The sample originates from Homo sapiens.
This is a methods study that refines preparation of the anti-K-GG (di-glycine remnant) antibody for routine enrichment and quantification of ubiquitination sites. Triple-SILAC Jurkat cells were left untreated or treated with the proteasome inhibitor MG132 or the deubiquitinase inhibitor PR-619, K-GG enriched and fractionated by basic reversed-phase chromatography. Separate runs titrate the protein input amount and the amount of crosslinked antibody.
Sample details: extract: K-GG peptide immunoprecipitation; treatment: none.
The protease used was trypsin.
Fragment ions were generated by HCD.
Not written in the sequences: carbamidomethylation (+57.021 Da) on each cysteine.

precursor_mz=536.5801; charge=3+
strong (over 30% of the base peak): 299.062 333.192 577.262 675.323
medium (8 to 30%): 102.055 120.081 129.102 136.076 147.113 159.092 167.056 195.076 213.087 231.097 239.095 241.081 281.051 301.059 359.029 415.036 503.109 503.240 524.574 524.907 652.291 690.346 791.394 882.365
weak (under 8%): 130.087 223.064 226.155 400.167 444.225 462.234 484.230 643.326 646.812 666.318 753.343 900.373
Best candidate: EEGPKEM[Oxidation]TLDEWK
Match probability: 99%
Other contenders: none found
Modified residues: oxidation on M7
Formula: C69H106N16O26S
Calculated monoisotopic mass: 1606.7185 Da
Backbone bonds with an ion: 8 of 12
From protein: SERPINE1 mRNA-binding protein 1 (SERBP1, Q8NC51)
Position in protein: 282-294
Species: Homo sapiens
Measured neutral mass: 1606.718 Da
Order taken from the database: P4-M7
Interpreted peaks:
y4: 577.262
y11(2+): 675.323
y2: 333.192
imm W: 159.092
y5: 690.346
b2-18: 241.081
y1-18: 129.102
a2: 231.097
y1: 147.113
a1: 102.055
b6-18: 652.291
y6: 791.394
y11-64(2+): 643.326
y10(2+): 646.812
y1-17: 130.087
y11-18(2+): 666.318
b7-64: 753.343
b8-18: 900.373
y3: 462.234
y3-18: 444.225
b7-18(2+): 400.167
internal PK: 226.155